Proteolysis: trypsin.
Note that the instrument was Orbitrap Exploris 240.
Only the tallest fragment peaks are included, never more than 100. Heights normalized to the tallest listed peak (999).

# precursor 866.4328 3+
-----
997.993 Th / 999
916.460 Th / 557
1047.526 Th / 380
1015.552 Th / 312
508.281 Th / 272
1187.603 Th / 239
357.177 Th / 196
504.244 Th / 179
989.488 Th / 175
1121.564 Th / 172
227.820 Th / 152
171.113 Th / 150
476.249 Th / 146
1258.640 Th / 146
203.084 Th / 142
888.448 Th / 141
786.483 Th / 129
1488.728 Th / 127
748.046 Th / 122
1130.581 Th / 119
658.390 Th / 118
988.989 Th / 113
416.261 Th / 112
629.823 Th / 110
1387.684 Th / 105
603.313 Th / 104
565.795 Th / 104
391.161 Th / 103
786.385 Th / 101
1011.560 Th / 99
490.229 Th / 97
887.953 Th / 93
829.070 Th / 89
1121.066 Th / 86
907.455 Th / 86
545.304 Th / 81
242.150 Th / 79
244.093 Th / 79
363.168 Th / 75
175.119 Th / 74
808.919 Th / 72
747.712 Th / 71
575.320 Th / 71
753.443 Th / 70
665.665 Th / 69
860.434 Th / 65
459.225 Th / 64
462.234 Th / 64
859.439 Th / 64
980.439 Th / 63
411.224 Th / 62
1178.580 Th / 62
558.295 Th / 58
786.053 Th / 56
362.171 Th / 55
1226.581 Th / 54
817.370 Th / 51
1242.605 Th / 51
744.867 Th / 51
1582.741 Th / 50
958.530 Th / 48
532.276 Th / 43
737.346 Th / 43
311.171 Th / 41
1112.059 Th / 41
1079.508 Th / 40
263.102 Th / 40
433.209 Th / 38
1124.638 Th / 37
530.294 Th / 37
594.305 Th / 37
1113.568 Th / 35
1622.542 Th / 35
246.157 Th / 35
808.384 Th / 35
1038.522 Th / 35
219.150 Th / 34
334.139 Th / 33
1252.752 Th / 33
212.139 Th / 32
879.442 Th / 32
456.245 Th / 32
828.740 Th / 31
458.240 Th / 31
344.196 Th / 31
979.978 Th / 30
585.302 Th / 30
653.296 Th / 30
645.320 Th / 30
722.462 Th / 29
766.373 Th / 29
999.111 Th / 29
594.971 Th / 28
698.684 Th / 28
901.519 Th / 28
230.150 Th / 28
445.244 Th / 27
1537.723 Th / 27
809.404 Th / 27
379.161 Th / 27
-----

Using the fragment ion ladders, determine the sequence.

Precursor (3+) at m/z 866.4328: neutral mass 2596.277 Da.

y series | from C-terminus | start H2O + H+ (19.018):
y1 175.119: +156.101 = R
y2 246.157: +71.038 = A
y4 416.261: +170.104 = possibly A + V, or G + L/I (order not shown)
y5 545.304: +129.043 = E
y6 658.390: +113.086 = L/I
y7 786.483: +128.093 = K
y8 901.519: +115.036 = D
y9 958.530: +57.011 = G
y10 1015.552: +57.022 = G
y11 1130.581: +115.029 = maybe D
y12 1187.603: +57.022 = G
y13 1258.640: +71.037 = A
y14 1387.684: +129.044 = E
y15 1488.728: +101.044 = T
MH+ exceeds the last y ion by 1108.56, corresponding to a gap (residues unknown)

b series (read from the N-terminus; start 1.007, a proton):
b2 171.113: +170.106 = possibly A + V, or G + L/I (order not shown)
b3 242.150: +71.037 = A
b4 357.177: +115.027 = D
b5 504.244: +147.067 = F
b6 603.313: +99.069 = V
b7 766.373: +163.060 = Y
b ion 1582.741: +816.368 = a gap (residues unknown)

Across the two ladders, b 766.373 to the complement of y 1488.728: 343.19 = a gap (residues unknown)

Putting the steps together: [170.106]ADFVY[343.19]TEAG[115.029]GGDKLE[170.104]AR. This is not a full sequence. L = Leu or Ile.

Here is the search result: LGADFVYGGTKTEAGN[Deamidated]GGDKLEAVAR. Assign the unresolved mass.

LG accounts for the 170.106 gap (calc. 170.106).
GGTK accounts for the 343.19 gap (calc. 343.186).
N[Deamidated] accounts for the 115.029 gap (calc. 115.027).
AV accounts for the 170.104 gap (calc. 170.106).
Total: 2596.277 Da calculated, 2596.277 Da from the precursor.

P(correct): 99%
Fragment assignments: 997.993 is y20++ | 916.460 is y19++ | 1047.526 is y21++ | 1015.552 is y10+ | 508.281 is y10++ | 1187.603 is y12+ | 357.177 is b4+ | 504.244 is b5+ | 989.488 is y20-NH3++ | 1121.564 is y22++ 13C | 171.113 is b2+ | 476.249 is a5+ | 1258.640 is y13+ | 888.448 is y18++ 13C | 786.483 is y7+ | 1488.728 is y15+ | 1130.581 is y11+ | 658.390 is y6+ | 988.989 is y20-H2O++ | 416.261 is y4+ | 629.823 is y13++ | 1387.684 is y14+ | 603.313 is b6+ | 565.795 is y11++ | 391.161 is internal GADF | 786.385 is y23+++ 13C | 887.953 is y18++ | 829.070 is y25+++ 13C | 1121.066 is y22++ | 907.455 is y19-H2O++ | 545.304 is y5+ | 242.150 is b3+ | 244.093 is internal GAD | 175.119 is y1+ | 808.919 is y16++ | 575.320 is a6+ | 860.434 is parent-H2O+++ | 859.439 is y17++ | 1178.580 is y23++ | 786.053 is y23+++ | 362.171 is internal DFV | 1242.605 is y25++ | 744.867 is y15++ | 1582.741 is b16+ | 958.530 is y9+ | 1112.059 is y22-H2O++ | 263.102 is internal DF | 433.209 is internal ADFV | 594.305 is y12++ | 246.157 is y2+ | 1038.522 is y21-H2O++ | 334.139 is internal ADF | 212.139 is internal TK-H2O | 879.442 is y18-NH3++ | 828.740 is y25+++ | 344.196 is internal GGTK | 585.302 is b6-H2O+ | 766.373 is b7+ | 901.519 is y8+ | 230.150 is internal TK | 379.161 is internal YGGT